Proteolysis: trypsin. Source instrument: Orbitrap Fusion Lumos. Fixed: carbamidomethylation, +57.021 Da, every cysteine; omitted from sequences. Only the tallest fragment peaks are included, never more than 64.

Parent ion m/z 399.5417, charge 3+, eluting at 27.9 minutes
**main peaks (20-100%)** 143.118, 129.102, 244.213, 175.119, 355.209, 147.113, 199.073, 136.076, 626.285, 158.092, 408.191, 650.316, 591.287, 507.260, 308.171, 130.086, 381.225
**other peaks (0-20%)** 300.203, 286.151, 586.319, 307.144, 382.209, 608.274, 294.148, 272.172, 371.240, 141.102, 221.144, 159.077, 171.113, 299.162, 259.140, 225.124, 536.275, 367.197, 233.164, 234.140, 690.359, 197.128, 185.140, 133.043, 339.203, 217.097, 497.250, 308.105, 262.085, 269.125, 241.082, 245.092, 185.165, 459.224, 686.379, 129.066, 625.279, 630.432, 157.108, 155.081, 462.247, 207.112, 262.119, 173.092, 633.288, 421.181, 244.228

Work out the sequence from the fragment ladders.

The precursor m/z of 399.5417 at charge 3+ translates to a neutral mass of 1195.603 Da.

y ladder from the C-terminus, baseline water + proton = 19.018:
y1 147.113: +128.095 = K
y2 307.144: +160.031 = C(+57.02)
y3 408.191: +101.047 = T
y4 507.260: +99.069 = V
Interval from the last y ion to the full peptide (MH+): 689.35 = an unread stretch

b ions, from the N-terminus, starting at a proton (1.007):
b2 171.113: +170.106 = a gap (could be A + V, or G + L/I, in either order)
b3 308.171: +137.058 = H
b5 462.247: +154.076 = a gap (could be G + P, in either order)
b6 591.287: +129.040 = E
b7 690.359: +99.072 = V

Result: [170.106]H[154.076]EVVTCK, incomplete where a mass is shown.

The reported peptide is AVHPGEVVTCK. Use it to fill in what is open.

Gap 170.106 -> AV (170.106)
Gap 154.076 -> PG (154.074)
Whole peptide: calculated 1195.602 Da, measured 1195.603.

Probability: 99%
What each peak is:
y1-H2O+ 129.102
y1-NH3+ 130.086
imm(C(cam)) 133.043
a2+ 143.118
y1+ 147.113
b2+ 171.113
y2+ 307.144
b3+ 308.171
y3+ 408.191
internal HPGE 421.181
b5+ 462.247
y4+ 507.260
b6+ 591.287
b7+ 690.359